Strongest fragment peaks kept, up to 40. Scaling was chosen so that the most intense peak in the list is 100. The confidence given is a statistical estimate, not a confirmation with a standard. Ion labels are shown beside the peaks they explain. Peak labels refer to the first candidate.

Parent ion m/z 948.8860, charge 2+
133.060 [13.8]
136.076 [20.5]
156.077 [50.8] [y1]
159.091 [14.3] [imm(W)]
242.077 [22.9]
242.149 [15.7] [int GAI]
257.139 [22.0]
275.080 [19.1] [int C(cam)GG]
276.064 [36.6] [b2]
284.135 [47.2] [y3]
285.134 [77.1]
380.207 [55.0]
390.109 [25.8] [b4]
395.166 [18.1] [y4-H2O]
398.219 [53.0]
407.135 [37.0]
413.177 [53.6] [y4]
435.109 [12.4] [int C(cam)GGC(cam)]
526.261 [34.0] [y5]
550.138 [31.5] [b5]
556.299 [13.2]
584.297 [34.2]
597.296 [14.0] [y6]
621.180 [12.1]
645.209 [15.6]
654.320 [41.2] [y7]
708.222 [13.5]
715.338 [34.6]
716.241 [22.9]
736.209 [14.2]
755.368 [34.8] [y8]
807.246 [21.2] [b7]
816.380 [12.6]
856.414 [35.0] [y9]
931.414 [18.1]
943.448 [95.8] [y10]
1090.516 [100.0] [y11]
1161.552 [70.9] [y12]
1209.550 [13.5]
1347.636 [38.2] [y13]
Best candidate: DC(cam)GGC(cam)WAFSTTGAIEGAH
Posterior probability: 99%
Theoretical neutral mass: 1895.7567 Da; Bond coverage: 14 of 17; Protein's organism: Psylliodes chrysocephalus; Observed mass: 1895.757 Da; Termini: one end was not made by the enzyme; Residues the ladder does not order: D1-C2, G16-A17

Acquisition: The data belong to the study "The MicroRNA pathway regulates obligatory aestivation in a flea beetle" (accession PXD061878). The sample material stems from Psylliodes chrysocephalus. Digestion of the proteins employed trypsin. Peptides were fragmented with HCD and the spectra were recorded on Q Exactive.